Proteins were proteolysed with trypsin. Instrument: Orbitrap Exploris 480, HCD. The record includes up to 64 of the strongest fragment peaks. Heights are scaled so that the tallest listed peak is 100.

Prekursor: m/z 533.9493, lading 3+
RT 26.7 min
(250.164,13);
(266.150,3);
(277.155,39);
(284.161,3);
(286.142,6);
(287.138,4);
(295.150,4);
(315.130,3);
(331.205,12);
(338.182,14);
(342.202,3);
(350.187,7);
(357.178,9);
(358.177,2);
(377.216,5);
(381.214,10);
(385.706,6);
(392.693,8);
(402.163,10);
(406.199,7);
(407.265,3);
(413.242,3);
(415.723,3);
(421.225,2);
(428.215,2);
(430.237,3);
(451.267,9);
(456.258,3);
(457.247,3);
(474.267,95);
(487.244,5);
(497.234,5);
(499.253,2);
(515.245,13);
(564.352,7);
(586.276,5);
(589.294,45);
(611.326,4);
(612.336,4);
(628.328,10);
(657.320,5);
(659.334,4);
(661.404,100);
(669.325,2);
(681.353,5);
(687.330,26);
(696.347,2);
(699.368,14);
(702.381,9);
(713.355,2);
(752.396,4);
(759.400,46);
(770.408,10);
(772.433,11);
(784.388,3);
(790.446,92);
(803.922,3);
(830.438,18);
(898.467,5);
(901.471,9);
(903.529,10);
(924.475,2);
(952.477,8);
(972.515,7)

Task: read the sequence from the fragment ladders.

The precursor m/z of 533.9493 at charge 3+ translates to a neutral mass of 1598.826 Da.

y series from the C-terminal end, starting value H2O + H+ (19.018):
y? 377.216: +358.198 = a stretch that the mass alone does not identify
y? 474.267: +97.051 = P
y? 589.294: +115.027 = D
y? 702.381: +113.087 = L/I
y? 759.400: +57.019 = G
y? 830.438: +71.038 = A
y? 901.471: +71.033 = A
y? 972.515: +71.044 = A
Remaining mass between the last y ion and MH+: 627.32 = a stretch that the mass alone does not identify

b ions: N-terminus first, starting mass one proton (1.007):
b? 287.138: +286.131 = a stretch that the mass alone does not identify
b? 402.163: +115.025 = D
b? 515.245: +113.082 = L/I
b? 628.328: +113.083 = L/I
b? 699.368: +71.040 = A
b? 770.408: +71.040 = A
b? 898.467: +128.059 = a gap that fits Q, or A + G (order open)

Result: <286.131>DLLAAAGLDP<358.198>, incomplete where a mass is shown. Read L as L or I.

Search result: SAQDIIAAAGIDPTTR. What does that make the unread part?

286.131: SAQ, 286.128 by calculation
358.198: TTR, 358.196 by calculation
The peptide's calculated mass is 1598.826 Da.

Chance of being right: 99%
Explained peaks: y3 at 377.216, y4 at 474.267, y5 at 589.294, y5(2+) at 295.150, y6 at 702.381, y7 at 759.400, y8 at 830.438, y8(2+) at 415.723, y9 at 901.471, y10 at 972.515, b3 at 287.138, b4 at 402.163, b5 at 515.245, b6 at 628.328, b7 at 699.368, b8 at 770.408, b10 at 898.467, y4-H2O at 456.258, y4-NH3 at 457.247, y5-H2O(2+) at 286.142, b5-H2O at 497.234, b7-H2O at 681.353, b8-H2O at 752.396, int(AQD) at 315.130, int(DII) at 342.202, int(QDI) at 357.178, int(DIIA) at 413.242, int(AQDI) at 428.215
Likely also present: YIEPLLYR [z=2] - b2 at 277.155, y2 at 338.182, b3 at 406.199, y3 at 451.267, y4 at 564.352, y5 at 661.404, y6 at 790.446, y7 at 903.529